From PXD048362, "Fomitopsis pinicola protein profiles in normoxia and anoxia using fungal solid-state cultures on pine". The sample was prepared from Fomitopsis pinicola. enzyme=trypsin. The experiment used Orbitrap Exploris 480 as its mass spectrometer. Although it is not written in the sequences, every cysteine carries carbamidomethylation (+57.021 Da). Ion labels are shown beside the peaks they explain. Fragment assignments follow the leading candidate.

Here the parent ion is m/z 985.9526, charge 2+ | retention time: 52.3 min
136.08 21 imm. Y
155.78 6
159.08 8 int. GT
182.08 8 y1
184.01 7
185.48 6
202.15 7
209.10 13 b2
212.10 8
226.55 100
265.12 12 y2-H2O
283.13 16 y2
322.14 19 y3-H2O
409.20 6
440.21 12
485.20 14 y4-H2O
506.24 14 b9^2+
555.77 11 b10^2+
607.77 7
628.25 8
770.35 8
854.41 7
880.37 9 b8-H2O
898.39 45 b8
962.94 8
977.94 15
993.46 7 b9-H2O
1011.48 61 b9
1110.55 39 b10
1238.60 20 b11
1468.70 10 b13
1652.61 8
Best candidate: HATEQTTEIVQTEYGTY (99%)
Modified residues: none; Monoisotopic mass: 1969.8905 Da; Error: +0.1 ppm; Share of listed intensity explained: 61%; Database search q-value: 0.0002; Protein match: CipC protein (FOMPIDRAFT_49484, S8G0A2); Residues: 88-104; Order taken from the database: H1-A2, T3-E8, T12-E13, Y14-G15